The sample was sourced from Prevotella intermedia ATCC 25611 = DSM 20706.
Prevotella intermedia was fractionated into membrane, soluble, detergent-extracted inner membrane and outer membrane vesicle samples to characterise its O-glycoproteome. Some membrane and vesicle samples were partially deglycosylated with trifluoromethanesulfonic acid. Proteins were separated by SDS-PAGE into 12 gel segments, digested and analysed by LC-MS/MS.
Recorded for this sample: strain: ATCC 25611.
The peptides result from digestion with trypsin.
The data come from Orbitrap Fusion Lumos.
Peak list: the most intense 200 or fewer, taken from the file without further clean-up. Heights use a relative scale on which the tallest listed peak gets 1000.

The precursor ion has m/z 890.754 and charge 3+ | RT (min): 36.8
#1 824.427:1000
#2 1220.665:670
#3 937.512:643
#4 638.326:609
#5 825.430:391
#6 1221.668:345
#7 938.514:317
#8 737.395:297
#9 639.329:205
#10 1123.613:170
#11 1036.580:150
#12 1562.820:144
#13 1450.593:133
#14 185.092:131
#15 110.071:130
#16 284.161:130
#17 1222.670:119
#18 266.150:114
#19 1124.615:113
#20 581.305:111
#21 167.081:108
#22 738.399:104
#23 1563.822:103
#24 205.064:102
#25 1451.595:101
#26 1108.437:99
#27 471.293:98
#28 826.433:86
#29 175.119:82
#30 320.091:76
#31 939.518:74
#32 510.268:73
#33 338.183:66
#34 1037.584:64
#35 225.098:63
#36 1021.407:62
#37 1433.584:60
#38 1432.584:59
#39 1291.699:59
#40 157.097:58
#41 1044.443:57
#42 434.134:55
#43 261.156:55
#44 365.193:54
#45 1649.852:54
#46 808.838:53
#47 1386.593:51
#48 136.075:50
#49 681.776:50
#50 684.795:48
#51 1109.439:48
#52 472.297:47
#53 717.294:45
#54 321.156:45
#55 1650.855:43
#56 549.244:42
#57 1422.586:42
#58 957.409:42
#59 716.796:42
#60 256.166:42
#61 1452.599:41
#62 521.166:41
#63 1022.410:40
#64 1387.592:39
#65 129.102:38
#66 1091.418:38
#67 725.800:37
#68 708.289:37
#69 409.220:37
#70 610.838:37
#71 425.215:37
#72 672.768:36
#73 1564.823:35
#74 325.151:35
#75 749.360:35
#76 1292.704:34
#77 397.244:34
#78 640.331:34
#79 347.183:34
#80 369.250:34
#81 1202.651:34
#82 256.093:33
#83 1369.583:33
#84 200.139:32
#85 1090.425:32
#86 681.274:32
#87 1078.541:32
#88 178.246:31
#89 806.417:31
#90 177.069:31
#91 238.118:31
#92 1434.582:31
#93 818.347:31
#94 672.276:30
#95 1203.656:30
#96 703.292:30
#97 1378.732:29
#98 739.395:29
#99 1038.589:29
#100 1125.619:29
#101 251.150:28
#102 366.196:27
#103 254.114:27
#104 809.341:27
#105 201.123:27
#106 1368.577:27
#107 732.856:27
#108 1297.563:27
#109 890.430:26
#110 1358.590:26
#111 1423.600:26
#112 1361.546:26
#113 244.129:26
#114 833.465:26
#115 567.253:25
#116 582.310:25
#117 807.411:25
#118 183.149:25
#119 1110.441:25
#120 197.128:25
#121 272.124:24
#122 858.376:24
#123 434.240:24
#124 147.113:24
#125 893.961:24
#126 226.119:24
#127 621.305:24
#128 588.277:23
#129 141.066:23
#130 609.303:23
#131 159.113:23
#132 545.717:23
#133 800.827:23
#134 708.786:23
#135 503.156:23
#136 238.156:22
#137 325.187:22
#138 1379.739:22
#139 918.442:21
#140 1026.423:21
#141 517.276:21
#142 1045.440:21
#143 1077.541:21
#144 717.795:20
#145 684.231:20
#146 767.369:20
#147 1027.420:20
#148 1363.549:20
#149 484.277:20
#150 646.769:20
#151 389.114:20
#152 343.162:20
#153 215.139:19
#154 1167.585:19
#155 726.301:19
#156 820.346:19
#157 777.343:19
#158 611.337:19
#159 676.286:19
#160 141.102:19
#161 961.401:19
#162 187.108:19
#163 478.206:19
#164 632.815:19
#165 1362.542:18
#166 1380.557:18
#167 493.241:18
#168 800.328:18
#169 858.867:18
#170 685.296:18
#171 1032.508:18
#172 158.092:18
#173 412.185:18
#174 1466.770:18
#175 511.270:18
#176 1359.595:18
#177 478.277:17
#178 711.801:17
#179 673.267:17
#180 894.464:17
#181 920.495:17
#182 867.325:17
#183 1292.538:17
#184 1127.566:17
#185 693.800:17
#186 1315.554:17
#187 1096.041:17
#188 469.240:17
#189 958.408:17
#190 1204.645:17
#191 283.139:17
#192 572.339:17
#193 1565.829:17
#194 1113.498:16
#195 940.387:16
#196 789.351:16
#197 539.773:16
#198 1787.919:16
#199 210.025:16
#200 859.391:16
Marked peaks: immonium H 110.07; int(VG-CO) 129.10; immonium Y 136.08; b2-CH4SO 141.07; int(VG) 157.10; y1-NH3 158.09; int(SV-CO) 159.11; int(SP-H2O) 167.08; y1 175.12; a2 177.07; int(SP) 185.09; int(SV) 187.11; int(SI) 201.12; b2 205.06; int(HS) 225.10; int(SVG-H2O) 226.12; int(SVG) 244.13; int(IH) 251.15; int(SPS-H2O) 254.11; b3-CH4SO 256.09; int(PSV-H2O) 266.15; int(SPS) 272.12; int(PSV) 284.16; b3 320.09; y2-NH3 321.16; y2 338.18; int(PSSA) 343.16; int(PSVI) 397.24; y3 409.22; int(SIHS) 425.22; b4 434.13; int(PSVIS) 484.28; y4-NH3 493.24; b5-H2O 503.16; y4 510.27; y4+i 511.27; b5 521.17; b10-H2O^2 545.72; y5 581.31; y5+i 582.31; y12^2 610.84; y12^2+i 611.34; y6-NH3 621.31; y6 638.33; y6+i 639.33; y6+2i 640.33; b12^2 646.77; b13-H2O^2 681.27; b13-H2O^2+i 681.78; b6 684.23; b14-H2O^2 716.80; b14-H2O^2+i 717.29; b14-H2O^2+2i 717.80; b14^2 725.80; b14^2+i 726.30; y7 737.40; y7+i 738.40; y7+2i 739.40; y8-H2O 806.42; b16-H2O^2 808.84; b16-H2O^2+i 809.34; b8-CH4SO 820.35; y8 824.43; y8+i 825.43; y8+2i 826.43; b17-H2O^2 858.38; b17-NH3^2 858.87; b8-NH3 867.33; y18^2 893.96; y18^2+i 894.46; y9 937.51; y9+i 938.51; y9+2i 939.52; b9-CH4SO 957.41; b9-CH4SO+i 958.41; b9 1021.41; b9+i 1022.41; y10 1036.58; y10+i 1037.58; y10+2i 1038.59; b10-CH4SO 1044.44; b10-CH4SO+i 1045.44; b10-H2O 1090.43; b10-NH3 1091.42; b10 1108.44; b10+i 1109.44; b10+2i 1110.44; y11 1123.61; y11+i 1124.62; y11+2i 1125.62; y12-H2O 1202.65; y12-H2O+i 1203.66; y12 1220.67; y12+i 1221.67; y12+2i 1222.67; y13 1291.70; y13+i 1292.70; b13-CH4SO 1315.55; b13-H2O 1361.55; b13-H2O+i 1362.54; b13-H2O+2i 1363.55; y14 1378.73; y14+i 1379.74; b14-CH4SO 1386.59; b14-CH4SO+i 1387.59; b14-H2O 1432.58; b14-H2O+i 1433.58; b14-H2O+2i 1434.58; b14 1450.59; b14+i 1451.60; b14+2i 1452.60; y16 1562.82; y16+i 1563.82; y16+2i 1564.82; y16+3i 1565.83; y17 1649.85; y17+i 1650.86
Ranked matches:
1) M[Oxidation]GDNSYSIHSPSSAPSVISVGATAYR	99%
PTMs: oxidation on M1
Elemental formula: C113H176N32O41S
Calculated mass: 2669.2391 Da
Bonds covered: 22 of 25
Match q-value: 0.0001
Residues the ladder does not order: M1-G2, S7-I8, P11-S12
Probable second peptide in the scan: NLHLNFQSATHAEIEEPYTPINK (3+), giving y1 147.11; y2 261.16; b3 365.19; y4 471.29; b4 478.28; y5 572.34